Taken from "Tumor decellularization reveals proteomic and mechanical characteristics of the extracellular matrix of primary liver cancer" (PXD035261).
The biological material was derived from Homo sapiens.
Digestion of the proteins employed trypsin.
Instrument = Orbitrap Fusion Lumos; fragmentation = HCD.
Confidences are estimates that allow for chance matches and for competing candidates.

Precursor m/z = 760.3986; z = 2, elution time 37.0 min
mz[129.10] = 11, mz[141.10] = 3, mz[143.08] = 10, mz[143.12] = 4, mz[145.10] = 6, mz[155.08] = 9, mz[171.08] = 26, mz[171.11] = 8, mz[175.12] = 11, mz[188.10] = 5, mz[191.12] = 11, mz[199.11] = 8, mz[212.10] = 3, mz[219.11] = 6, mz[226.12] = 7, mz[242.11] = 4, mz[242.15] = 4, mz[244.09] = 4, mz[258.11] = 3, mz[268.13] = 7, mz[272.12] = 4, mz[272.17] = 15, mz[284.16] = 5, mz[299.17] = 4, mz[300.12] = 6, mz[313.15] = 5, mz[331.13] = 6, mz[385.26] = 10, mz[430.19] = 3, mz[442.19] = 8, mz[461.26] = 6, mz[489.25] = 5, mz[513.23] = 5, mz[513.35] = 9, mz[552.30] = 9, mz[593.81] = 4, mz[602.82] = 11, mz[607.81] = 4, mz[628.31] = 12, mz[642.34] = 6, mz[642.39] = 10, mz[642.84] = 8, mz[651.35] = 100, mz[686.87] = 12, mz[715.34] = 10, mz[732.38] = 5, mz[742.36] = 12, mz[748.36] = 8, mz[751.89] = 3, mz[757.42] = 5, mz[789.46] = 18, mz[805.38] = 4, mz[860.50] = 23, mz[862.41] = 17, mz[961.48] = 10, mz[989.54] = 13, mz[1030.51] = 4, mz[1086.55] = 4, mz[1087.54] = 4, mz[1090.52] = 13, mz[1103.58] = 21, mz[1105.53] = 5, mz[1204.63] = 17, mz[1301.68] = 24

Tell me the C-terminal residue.
Arginine (R).

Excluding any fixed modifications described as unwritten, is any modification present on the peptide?
No, there is none to report.

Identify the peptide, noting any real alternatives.
FAPTNEAFEKLPR - very high

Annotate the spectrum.
internal PT-28 171.11; y1 175.12; a2 191.12; internal PT 199.11; b2 219.11; internal NE 244.09; y2 272.17; internal PTN 313.15; y3 385.26; internal PTNE 442.19; internal PTNEA 513.23; y4 513.35; y9^2 552.30; y10-18^2 593.81; y10^2 602.82; y11-18^2 642.34; y5 642.39; y11-17^2 642.84; y11^2 651.35; y12^2 686.87; precursor-17^2 751.89; y6 789.46; y7 860.50; y8 989.54; y9-17 1086.55; y9 1103.58; y10 1204.63; y11 1301.68

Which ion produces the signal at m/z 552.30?
The ion y9^2 accounts for m/z 552.30: the last 9 residues (NEAFEKLPR), charge 2+.

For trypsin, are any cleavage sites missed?
1, after K10.